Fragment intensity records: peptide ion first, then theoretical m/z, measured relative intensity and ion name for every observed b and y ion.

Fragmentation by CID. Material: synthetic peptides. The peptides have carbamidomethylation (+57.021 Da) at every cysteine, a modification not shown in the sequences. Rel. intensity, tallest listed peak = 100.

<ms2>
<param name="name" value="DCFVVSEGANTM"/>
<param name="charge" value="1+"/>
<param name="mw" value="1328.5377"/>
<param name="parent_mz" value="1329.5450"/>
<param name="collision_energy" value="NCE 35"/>
<mz_array>1180.494 965.403 709.282 1079.446 621.270 837.345 808.351 894.366 622.250 522.202 708.302 1214.518 907.419 1054.487 423.133 493.208 436.186</mz_array>
<intensity_array>100 42 30 19 16 15 11 10 7 5 4 4 3 3 2 1 1</intensity_array>
<ann>"b11" "b9" "y7" "b10" "b5" "b7" "y8" "b8" "y6" "b4" "b6" "y11" "y9" "y10" "b3" "y5" "y4"</ann>
</ms2>

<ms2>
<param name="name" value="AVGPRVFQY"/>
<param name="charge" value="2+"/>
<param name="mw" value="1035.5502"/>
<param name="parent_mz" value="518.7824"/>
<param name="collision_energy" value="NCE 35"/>
<mz_array>428.245 855.484 433.730 866.452 727.425 182.081 310.140 580.357 171.113 457.208 405.219 809.430 483.264 481.288 228.134 364.216 556.277 712.378 965.520 325.187 241.148</mz_array>
<intensity_array>100 80 73 48 40 36 14 13 10 9 8 7 6 4 3 3 2 1 1 1 1</intensity_array>
<ann>"b8++" "b8" "y7++" "y7" "b7" "y1" "y2" "b6" "b2" "y3" "y6++" "y6" "y8++" "b5" "b3" "b7++" "y4" "y5" "y8" "b4" "b5++"</ann>
</ms2>

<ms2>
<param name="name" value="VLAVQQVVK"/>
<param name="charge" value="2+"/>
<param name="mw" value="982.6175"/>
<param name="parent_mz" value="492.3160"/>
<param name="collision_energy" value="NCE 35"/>
<mz_array>771.472 213.160 601.367 700.435 837.519 284.197 442.782 386.240 383.265 473.308 738.451 246.181 884.556 511.324 147.113 345.250 639.382 350.721 301.187 237.158</mz_array>
<intensity_array>100 31 26 21 13 12 9 8 8 6 6 4 3 3 2 2 2 1 1 1</intensity_array>
<ann>"y7" "b2" "y5" "y6" "b8" "b3" "y8++" "y7++" "b4" "y4" "b7" "y2" "y8" "b5" "y1" "y3" "b6" "y6++" "y5++" "y4++"</ann>
</ms2>

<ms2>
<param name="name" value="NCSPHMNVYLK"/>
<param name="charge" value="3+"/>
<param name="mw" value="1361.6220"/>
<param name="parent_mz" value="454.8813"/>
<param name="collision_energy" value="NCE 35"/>
<mz_array>501.265 544.781 624.797 275.081 423.260 767.412 636.372 298.616 384.210 260.197 522.329 552.224 362.113 364.136 596.225 147.113 608.766 459.166 212.134 421.158 470.692 904.471 1103.440 940.376 318.689 1001.524 727.265 841.308 1088.556</mz_array>
<intensity_array>100 99 70 31 16 12 9 6 5 4 4 4 3 3 3 2 2 2 2 1 1 1 1 1 1 1 1 1 1</intensity_array>
<ann>"y8++" "y9++" "y10++" "b2" "y3" "y6" "y5" "b5++" "y6++" "y2" "y4" "b9++" "b3" "b6++" "b5" "y1" "b10++" "b4" "y3++" "b7++" "b8++" "y7" "b9" "b8" "y5++" "y8" "b6" "b7" "y9"</ann>
</ms2>

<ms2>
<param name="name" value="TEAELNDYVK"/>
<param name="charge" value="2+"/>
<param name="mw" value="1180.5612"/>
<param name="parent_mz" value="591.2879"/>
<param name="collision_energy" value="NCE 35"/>
<mz_array>951.478 751.398 231.098 880.441 638.314 431.177 302.135 1035.463 544.261 524.271 476.243 409.245 773.331 540.764 246.181 936.395 658.304 1080.521 440.724 376.203 319.661</mz_array>
<intensity_array>100 31 27 24 22 10 9 6 6 5 4 4 2 2 2 2 1 1 1 1 1</intensity_array>
<ann>"y8" "y6" "b2" "y7" "y5" "b4" "b3" "b9" "b5" "y4" "y8++" "y3" "b7" "y9++" "y2" "b8" "b6" "y9" "y7++" "y6++" "y5++"</ann>
</ms2>